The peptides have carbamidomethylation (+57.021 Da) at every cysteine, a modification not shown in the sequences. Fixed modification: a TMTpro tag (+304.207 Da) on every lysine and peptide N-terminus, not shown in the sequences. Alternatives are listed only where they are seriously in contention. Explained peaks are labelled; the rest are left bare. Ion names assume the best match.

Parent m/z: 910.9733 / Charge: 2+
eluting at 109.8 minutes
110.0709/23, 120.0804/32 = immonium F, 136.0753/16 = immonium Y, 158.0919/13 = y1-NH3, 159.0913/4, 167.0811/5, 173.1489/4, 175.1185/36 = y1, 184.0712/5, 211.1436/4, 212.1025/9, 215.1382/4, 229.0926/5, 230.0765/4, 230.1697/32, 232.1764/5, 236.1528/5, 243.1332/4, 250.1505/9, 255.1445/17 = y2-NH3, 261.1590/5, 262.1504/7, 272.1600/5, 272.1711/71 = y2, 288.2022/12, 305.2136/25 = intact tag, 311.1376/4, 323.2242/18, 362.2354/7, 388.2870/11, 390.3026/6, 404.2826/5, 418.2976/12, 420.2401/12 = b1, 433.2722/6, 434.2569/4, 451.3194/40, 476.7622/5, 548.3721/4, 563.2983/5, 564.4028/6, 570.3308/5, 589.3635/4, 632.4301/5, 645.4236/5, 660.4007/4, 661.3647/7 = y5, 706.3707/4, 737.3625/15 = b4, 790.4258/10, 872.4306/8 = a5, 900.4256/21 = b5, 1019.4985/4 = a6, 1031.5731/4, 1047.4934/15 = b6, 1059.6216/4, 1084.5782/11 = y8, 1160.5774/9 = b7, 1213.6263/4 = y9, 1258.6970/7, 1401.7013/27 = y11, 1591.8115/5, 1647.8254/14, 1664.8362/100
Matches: {"DSTEYFIIFEPR": 0.99}
Mods: only the fixed ones
Formula: C79[13C]7H126N16[15N]2O25
Theoretical neutral mass: 1819.9317 Da
Precursor mass error: +0.2 ppm
Explained intensity: 43%
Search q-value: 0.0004
Protein match: Structural maintenance of chromosomes flexible hinge domain-containing protein 1 (Smchd1, Q6P5D8)
Organism: Mus musculus
Measured neutral mass: 1819.932 Da
Stretches of unproven order: S2-T3, I8-E10

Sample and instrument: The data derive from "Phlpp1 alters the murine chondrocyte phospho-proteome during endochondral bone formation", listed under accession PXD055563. The sample was sourced from Mus musculus. Recorded for this sample: material: chondrocytes; extract: total protein (unenriched); fraction: 01. The proteins underwent trypsin digestion. Measured on Orbitrap Fusion Lumos.